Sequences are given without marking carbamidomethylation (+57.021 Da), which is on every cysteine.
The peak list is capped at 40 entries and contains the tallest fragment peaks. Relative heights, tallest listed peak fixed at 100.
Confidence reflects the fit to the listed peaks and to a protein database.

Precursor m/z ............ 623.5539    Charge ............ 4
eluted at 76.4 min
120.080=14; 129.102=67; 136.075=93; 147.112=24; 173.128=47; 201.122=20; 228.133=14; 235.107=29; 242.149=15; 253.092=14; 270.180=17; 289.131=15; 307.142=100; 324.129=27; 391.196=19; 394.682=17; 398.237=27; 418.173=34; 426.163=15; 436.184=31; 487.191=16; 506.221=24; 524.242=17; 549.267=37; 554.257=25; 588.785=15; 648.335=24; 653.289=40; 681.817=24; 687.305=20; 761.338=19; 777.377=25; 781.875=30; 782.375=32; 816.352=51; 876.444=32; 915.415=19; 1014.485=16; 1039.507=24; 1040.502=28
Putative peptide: DFKDFYLSIADHYVEVLECK
Posterior probability: 0.99
Competing matches: -
Elemental formula: C115H167N25O35S; Monoisotopic mass: 2490.1777 Da; Mass error: +3.5 ppm; From protein: Cartilage-associated protein (CRTAP, O75718); Measured neutral mass: 2490.186 Da; Stretches of unproven order: D1-K3, S8-I9, A10-D11
Assignments: y(1) (147.112), y(2) (307.142), y(3) (436.184), y(4) (549.267), y(5) (648.335), y(6) (777.377), y(7) (876.444), y(8) (1039.507), y(9)++ (588.785), y(11)++ (681.817), y(13)++ (781.875), b(3) (391.196), b(4) (506.221), b(5) (653.289), b(6) (816.352), y(1)-H2O (129.102), y(2)-H2O (289.131), y(3)-H2O (418.173), a(2) (235.107), internal-LS-CO (173.128), internal-LS (201.122), internal-DH (253.092), internal-ADH (324.129), internal-DFY (426.163), internal-ADHY (487.191), internal-KDFY (554.257), F immonium (120.080), Y immonium (136.075), y(13)++ iso1 (782.375), y(8) iso1 (1040.502)

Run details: The sample originates from Homo sapiens. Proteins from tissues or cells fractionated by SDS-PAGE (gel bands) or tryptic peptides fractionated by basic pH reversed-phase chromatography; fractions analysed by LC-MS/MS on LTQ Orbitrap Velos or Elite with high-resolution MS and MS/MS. The digesting enzyme was trypsin. The data were collected using HCD fragmentation.